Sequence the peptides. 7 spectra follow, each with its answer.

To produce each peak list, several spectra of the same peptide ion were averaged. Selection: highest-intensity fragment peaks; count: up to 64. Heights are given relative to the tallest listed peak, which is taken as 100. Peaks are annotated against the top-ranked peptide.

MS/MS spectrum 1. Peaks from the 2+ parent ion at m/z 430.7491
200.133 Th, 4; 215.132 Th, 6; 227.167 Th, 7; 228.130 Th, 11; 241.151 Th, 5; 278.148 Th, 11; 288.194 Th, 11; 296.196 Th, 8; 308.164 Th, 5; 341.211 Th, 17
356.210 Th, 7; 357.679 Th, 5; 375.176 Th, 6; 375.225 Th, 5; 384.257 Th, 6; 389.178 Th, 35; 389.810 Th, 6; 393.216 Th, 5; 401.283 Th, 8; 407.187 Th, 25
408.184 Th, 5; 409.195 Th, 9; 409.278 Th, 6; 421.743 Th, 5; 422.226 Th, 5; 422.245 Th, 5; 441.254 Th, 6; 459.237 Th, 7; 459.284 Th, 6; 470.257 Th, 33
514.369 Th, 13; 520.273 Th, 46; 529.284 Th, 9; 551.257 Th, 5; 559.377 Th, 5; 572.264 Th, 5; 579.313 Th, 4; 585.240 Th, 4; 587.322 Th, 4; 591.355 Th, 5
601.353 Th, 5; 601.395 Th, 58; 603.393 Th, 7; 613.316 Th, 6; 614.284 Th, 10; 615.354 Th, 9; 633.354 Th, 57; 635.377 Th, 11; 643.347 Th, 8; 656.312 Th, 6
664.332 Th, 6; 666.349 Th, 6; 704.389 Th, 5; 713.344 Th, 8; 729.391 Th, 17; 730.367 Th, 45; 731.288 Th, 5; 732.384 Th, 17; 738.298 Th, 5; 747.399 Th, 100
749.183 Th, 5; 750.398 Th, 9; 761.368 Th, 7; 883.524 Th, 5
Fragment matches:
278.148: y2 +MK
407.187: y3 +E
520.273: y4 +L
633.354: y5 +I
747.399: y6 +N
228.130: b2 +IN
341.211: b3 +I
389.178: y3-H2O
729.391: y6-H2O
730.367: y6-NH3
200.133: a2
421.743: p-H2O^2+
422.226: p-NH3^2+
227.167: IL internal
356.210: ILE internal
470.257: NILE internal
408.184: y3 M+1
Sequence: INILEMK
Conf.: 0.99
Next best: none in contention
PTMs: none

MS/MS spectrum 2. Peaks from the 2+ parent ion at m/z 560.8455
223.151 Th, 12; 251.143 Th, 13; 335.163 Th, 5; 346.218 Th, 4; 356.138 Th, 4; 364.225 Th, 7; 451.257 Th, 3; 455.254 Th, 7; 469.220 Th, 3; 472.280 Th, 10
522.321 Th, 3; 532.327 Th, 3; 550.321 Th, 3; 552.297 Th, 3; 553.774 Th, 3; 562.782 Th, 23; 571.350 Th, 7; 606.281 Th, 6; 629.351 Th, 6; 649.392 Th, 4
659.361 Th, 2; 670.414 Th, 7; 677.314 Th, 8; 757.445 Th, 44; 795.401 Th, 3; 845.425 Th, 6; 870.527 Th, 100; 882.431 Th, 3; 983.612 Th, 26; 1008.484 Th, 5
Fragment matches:
472.280: y4
571.350: y5 +V
670.414: y6 +V
757.445: y7 +S
870.527: y8 +I
983.612: y9 +I
251.143: b2 +HI
364.225: b3 +I
451.257: b4 +S
550.321: b5 +V
649.392: b6 +V
455.254: y4-NH3
346.218: b3-H2O
532.327: b5-H2O
223.151: a2
Sequence: HIISVVPVTR
Conf.: 0.99
Next best: none in contention
PTMs: none

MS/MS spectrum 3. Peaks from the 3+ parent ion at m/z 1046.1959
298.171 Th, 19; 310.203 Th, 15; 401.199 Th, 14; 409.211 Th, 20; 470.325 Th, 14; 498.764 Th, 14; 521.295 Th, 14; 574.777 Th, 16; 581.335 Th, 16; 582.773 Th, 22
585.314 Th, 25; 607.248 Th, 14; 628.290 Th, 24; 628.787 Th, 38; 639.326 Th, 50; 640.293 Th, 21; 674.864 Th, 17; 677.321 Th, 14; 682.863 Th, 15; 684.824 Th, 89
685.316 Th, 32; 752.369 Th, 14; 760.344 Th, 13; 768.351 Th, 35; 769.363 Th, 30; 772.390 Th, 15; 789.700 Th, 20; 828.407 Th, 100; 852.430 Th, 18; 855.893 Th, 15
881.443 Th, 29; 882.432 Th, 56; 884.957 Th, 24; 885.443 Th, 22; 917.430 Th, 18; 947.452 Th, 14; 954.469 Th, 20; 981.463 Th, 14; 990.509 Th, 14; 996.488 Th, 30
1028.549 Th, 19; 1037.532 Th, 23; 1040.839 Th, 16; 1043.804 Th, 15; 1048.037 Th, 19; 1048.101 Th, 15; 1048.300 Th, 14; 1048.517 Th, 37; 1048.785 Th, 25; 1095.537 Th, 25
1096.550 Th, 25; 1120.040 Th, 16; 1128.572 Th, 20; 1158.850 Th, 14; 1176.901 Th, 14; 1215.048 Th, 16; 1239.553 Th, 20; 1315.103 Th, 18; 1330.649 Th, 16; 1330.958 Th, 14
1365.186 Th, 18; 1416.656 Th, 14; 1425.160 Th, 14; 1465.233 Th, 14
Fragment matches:
581.335: y5
882.432: y8 +DGE
1096.550: y10 +TL
1330.649: y12 +SF
828.407: y15^2+ +PEV
884.957: y16^2+ +I
1128.572: y20^2+
409.211: b4
640.293: b7 +SSG
768.351: b8 +Q
881.443: b9 +I
996.488: b10 +D
1095.537: b11 +V
628.290: b12^2+ +C[Carbamidomethyl]
684.824: b13^2+ +L
947.452: b18^2+
1425.160: b27^2+
1120.040: y20-NH3^2+
1416.656: b27-NH3^2+
628.787: b12^2+ M+1
685.316: b13^2+ M+1
769.363: b8 M+1
Sequence: HASLSSGQIDVC[Carbamidomethyl]LIPEVSFTLDGEHGVLR
Conf.: 0.99
Next best: none in contention
PTMs: carbamidomethylation on C12

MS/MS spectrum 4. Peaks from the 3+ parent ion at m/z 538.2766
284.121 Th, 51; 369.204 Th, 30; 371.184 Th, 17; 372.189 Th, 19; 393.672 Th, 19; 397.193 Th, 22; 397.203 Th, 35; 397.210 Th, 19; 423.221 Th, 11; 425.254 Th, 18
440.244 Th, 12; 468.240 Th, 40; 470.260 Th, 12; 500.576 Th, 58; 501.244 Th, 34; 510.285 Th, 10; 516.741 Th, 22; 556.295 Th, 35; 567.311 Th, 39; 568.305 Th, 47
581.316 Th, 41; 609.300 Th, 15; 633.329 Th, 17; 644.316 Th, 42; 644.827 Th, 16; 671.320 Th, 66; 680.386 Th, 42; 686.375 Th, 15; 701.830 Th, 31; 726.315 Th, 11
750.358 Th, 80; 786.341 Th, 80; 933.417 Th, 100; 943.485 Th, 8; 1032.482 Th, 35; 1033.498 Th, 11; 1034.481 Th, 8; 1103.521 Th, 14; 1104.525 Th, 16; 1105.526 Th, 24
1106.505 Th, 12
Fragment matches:
425.254: y3 +LHR
556.295: y4 +M
671.320: y5 +D
786.341: y6 +D
393.672: y6^2+
933.417: y7 +F
1032.482: y8 +V
516.741: y8^2+
1103.521: y9 +A
644.316: y11^2+ +AL
701.830: y12^2+ +D
750.358: y13^2+ +P
500.576: y13^3+
397.210: b4
510.285: b5 +L
581.316: b6 +A
680.386: b7 +V
369.204: a4
284.121: PDA internal
371.184: DALA internal
397.203: PDAL internal
468.240: PDALA internal
567.311: PDALAV internal
644.827: y11^2+ M+1
1033.498: y8 M+1
1104.525: y9 M+1
Sequence: IPDALAVFDDMLHR
Conf.: 0.99
Next best: none in contention
PTMs: none

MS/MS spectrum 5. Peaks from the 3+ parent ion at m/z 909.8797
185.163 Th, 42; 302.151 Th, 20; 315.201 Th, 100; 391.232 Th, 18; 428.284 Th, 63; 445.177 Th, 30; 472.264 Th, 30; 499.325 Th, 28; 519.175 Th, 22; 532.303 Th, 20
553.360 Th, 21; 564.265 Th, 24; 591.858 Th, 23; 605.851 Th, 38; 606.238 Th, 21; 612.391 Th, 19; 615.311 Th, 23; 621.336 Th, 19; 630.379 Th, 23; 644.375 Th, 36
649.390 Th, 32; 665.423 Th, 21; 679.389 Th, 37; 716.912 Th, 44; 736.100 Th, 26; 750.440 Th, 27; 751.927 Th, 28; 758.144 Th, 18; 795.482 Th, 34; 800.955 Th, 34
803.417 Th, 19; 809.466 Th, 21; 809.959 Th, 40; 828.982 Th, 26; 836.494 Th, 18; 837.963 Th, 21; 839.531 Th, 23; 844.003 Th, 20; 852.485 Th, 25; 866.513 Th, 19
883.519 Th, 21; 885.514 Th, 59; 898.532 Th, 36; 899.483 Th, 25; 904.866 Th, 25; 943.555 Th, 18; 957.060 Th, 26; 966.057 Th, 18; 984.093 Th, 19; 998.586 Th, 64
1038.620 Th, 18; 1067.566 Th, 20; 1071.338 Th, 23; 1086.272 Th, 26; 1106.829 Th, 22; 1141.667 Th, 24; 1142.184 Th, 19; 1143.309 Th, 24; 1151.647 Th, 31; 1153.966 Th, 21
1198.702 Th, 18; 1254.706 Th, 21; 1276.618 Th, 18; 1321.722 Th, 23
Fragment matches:
315.201: y3 +PAK
428.284: y4 +L
499.325: y5 +A
612.391: y6 +L
885.514: y8 +SW
998.586: y9 +I
591.858: y11^2+ +AL
750.440: y14^2+ +FGI
800.955: y15^2+ +T
866.513: y16^2+ +M
716.912: b13^2+
391.232: y7-NH3^2+
665.423: b6-H2O
605.851: b11-H2O^2+
679.389: b12-H2O^2+
957.060: b18-NH3^2+
1141.667: b21-H2O^2+
1142.184: b21-NH3^2+
1198.702: b22-NH3^2+
Sequence: KQLIISTVLMTFGIALISWLALPAK
Conf.: 0.90
Next best: none in contention
PTMs: none

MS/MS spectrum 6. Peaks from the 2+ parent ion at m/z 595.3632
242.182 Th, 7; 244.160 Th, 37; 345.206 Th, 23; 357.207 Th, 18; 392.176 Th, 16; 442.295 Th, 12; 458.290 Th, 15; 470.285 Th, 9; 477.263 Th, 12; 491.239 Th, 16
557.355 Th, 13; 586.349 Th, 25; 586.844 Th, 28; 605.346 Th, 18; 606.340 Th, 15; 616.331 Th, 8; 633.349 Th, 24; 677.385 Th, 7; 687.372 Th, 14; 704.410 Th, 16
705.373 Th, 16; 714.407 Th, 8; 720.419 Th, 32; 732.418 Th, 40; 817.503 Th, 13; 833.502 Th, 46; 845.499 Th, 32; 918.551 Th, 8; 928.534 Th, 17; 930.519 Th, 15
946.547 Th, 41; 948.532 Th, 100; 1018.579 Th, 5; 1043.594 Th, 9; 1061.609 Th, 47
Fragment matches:
244.160: y2 +PK
345.206: y3 +T
458.290: y4 +L
557.355: y5 +V
720.419: y6 +Y
833.502: y7 +L
948.532: y8 +N[Deamidated]
1061.609: y9 +L
242.182: b2 +KL
357.207: b3 +N[Deamidated]
470.285: b4 +L
633.349: b5 +Y
732.418: b6 +V
845.499: b7 +L
946.547: b8 +T
1043.594: b9 +P
930.519: y8-H2O
616.331: b5-NH3
714.407: b6-H2O
928.534: b8-H2O
442.295: a4
605.346: a5
817.503: a7
918.551: a8
586.349: p-H2O^2+
586.844: p-NH3^2+
392.176: N[Deamidated]LY internal
477.263: YVLT internal
491.239: N[Deamidated]LYV internal
Sequence: KLN[Deamidated]LYVLTPK
Conf.: 0.99
Next best: none in contention
PTMs: deamidation on N3 | Source protein: ATP synthase epsilon chain, chloroplastic (atpE, P00835)

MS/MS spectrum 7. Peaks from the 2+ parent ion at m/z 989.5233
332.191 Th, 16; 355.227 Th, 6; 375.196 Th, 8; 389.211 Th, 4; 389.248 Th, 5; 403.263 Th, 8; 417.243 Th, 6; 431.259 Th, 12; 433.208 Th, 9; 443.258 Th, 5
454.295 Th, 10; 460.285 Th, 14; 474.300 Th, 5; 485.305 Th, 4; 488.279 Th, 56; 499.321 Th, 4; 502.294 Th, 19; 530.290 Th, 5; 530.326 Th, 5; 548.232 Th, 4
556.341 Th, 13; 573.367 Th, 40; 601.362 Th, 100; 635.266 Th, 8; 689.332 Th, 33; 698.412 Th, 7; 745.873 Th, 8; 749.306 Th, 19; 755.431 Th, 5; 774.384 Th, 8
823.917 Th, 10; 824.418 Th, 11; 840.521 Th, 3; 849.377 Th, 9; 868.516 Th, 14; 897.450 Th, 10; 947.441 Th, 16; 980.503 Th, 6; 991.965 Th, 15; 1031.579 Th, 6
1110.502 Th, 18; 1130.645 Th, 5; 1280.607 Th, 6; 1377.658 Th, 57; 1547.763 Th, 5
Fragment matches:
433.208: y5
548.232: y6 +D
635.266: y7 +S
749.306: y8 +N
947.441: y10 +VV
1110.502: y11 +Y
1280.607: y13 +GL
1377.658: y14 +P
689.332: y14^2+
745.873: y15^2+ +L
1547.763: y16 +G
774.384: y16^2+
823.917: y17^2+ +V
897.450: y18^2+ +F
332.191: b3 +IAF
431.259: b4 +V
488.279: b5 +G
601.362: b6 +L
698.412: b7 +P
755.431: b8 +G
868.516: b9 +L
1031.579: b10 +Y
1130.645: b11 +V
403.263: a4
460.285: a5
573.367: a6
840.521: a9
980.503: p-H2O^2+
375.196: AFVG internal
417.243: FVGL internal
530.290: PGLYV internal
824.418: y17^2+ M+1
Sequence: IAFVGLPGLYVVNSDGSGGR
Conf.: 0.99
Next best: none in contention
PTMs: none

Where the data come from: The sample comes from Zea mays. The fragments were produced by CID.